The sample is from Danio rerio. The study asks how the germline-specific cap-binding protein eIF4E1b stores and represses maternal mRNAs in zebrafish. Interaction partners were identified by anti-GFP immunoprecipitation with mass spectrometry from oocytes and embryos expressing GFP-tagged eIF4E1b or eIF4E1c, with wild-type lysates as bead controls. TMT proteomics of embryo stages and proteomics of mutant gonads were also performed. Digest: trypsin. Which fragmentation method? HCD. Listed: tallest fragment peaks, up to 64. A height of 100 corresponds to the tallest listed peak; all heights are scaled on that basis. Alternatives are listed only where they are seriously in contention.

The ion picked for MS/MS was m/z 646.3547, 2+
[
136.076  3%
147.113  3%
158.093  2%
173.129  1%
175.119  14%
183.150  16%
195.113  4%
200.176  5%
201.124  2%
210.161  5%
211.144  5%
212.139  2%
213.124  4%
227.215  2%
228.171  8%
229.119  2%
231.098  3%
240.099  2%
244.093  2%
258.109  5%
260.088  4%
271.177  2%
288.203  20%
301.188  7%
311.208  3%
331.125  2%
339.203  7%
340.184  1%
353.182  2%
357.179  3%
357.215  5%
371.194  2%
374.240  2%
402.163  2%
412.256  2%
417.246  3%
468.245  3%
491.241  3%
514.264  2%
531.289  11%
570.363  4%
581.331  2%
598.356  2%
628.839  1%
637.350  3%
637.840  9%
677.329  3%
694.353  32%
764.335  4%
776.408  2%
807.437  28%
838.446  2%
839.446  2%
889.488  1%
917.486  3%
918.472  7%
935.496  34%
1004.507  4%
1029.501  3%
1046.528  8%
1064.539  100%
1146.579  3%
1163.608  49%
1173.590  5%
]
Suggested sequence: KVEQLYNELR (0.99)
Calculated mass: 1290.6932 Da; Precursor mass error: +1.3 ppm; Explained intensity: 83%; Taxon: Danio rerio; Observed mass: 1290.695 Da
Annotated peaks:
mz,ion
136.076,immonium Y
158.093,y1-NH3+
175.119,y1+
200.176,a2+
201.124,int VE-CO
210.161,b2-H2O+
211.144,b2-NH3+
228.171,b2+
229.119,int VE
240.099,int EQ-H2O
244.093,int NE
258.109,int EQ
271.177,y2-NH3+
288.203,y2+
339.203,b3-H2O+
340.184,b3-NH3+
353.182,int EQL-H2O
357.179,int VEQ
357.215,b3+
371.194,int EQL
417.246,y3+
514.264,y4-NH3+
531.289,y4+
570.363,a5+
581.331,b5-NH3+
598.356,b5+
637.350,p-H2O++
637.840,p-NH3++
677.329,y5-NH3+
694.353,y5+
807.437,y6+
917.486,y7-H2O+
918.472,y7-NH3+
935.496,y7+
1004.507,b8+
1046.528,y8-H2O+
1064.539,y8+
1146.579,y9-NH3+
1163.608,y9+